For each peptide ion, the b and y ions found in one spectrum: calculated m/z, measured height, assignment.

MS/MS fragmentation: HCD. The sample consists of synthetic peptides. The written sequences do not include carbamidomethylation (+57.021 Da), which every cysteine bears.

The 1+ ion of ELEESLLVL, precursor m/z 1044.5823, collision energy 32
231.170 87 y2
243.134 999 b2
372.177 988 b3
501.219 402 b4
588.251 640 b5
701.335 912 b6
814.419 500 b7

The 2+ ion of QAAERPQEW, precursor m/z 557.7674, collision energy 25
200.103 277 b2
205.097 746 y1
271.140 84 b3
327.172 24 b6 2+
334.140 156 y2
400.183 36 b4
455.723 217 b8 2+
458.220 48 y7 2+
462.198 12 y3
556.284 108 b5
559.251 373 y4
653.337 48 b6
715.352 349 y5
781.395 108 b7
844.395 337 y6
910.438 180 b8
915.432 999 y7
986.469 217 y8

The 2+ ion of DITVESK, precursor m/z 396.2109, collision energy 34
147.113 290 y1
229.118 230 b2
234.145 999 y2
330.166 170 b3
363.187 450 y3
462.256 220 y4
563.304 849 y5

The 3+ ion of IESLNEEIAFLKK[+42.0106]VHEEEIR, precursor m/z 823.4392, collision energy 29
175.119 90 y1
243.134 639 b2
288.203 220 y2
330.166 310 b3
406.698 50 y6 2+
417.246 40 y3
541.285 70 y8 2+
546.288 100 y4
605.333 100 y9 2+
661.875 90 y10 2+
675.331 120 y5
686.336 50 b6
735.409 220 y11 2+
770.928 440 y12 2+
812.390 340 y6
827.470 360 y13 2+
891.991 400 y14 2+
897.493 10 b15 2+
911.458 260 y7
956.512 330 y15 2+
962.015 30 b16 2+
1013.534 679 y16 2+
1070.076 210 y17 2+
1081.564 280 y8
1091.057 30 b18 2+
1113.592 999 y18 2+
1178.113 260 y19 2+
1209.659 170 y9
1322.743 120 y10
1469.811 90 y11
1540.848 90 y12
1653.932 10 y13

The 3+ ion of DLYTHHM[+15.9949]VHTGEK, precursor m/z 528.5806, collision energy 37
147.113 555 y1
167.092 148 y3 2+
229.118 715 b2
276.155 111 y2
286.145 111 y5 2+
333.177 666 y3
392.182 62 b3
434.225 999 y4
477.727 530 y8 2+
493.229 210 b4
546.256 839 y9 2+
571.283 728 y5
596.780 432 y10 2+
630.288 49 b5
670.352 419 y6
678.312 703 y11 2+
767.347 111 b6
817.387 333 y7
954.446 679 y8
1091.505 49 y9

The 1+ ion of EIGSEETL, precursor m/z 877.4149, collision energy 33
132.102 361 y1
233.150 999 y2
243.134 638 b2
300.155 213 b3
362.192 128 y3
387.187 404 b4
516.230 276 b5
645.273 298 b6
746.320 191 b7

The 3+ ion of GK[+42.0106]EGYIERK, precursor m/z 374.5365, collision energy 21
147.113 20 y1
152.111 40 y2 2+
228.134 240 b2
273.174 50 y4 2+
303.214 60 y2
354.706 50 y5 2+
357.177 40 b3
383.216 280 y6 2+
414.198 20 b4
432.257 230 y3
447.738 999 y7 2+
488.248 10 b8 2+
532.790 50 y8 2+
545.341 120 y4
577.262 50 b5
708.404 20 y5
765.425 10 y6

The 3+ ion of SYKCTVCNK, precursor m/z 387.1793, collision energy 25
147.113 140 y1
211.097 20 y3 2+
251.103 80 b2
261.156 110 y2
320.642 30 b5 2+
421.186 999 y3
455.218 589 y7 2+
520.255 180 y4
536.749 200 y8 2+
539.228 30 b4
621.302 100 y5
640.276 280 b5
781.333 230 y6

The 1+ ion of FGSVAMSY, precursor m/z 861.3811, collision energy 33
182.081 160 y1
205.097 340 b2
269.113 909 y2
292.129 999 b3
391.198 170 b4
400.154 120 y3
462.235 420 b5
471.191 60 y4
593.275 50 b6
680.307 30 b7

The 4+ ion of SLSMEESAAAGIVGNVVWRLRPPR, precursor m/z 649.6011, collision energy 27
201.123 200 b2
288.155 67 b3
540.333 13 y8 2+
587.685 13 y16 3+
611.364 27 y17 3+
640.374 93 y18 3+
683.389 160 y19 3+
724.933 13 y12 2+
726.403 360 y20 3+
770.083 213 y21 3+
799.094 999 y22 3+
809.986 67 y14 2+
845.505 53 y15 2+
881.023 40 y16 2+
916.542 27 y17 2+
960.058 40 y18 2+
1024.579 27 y19 2+
1089.101 27 y20 2+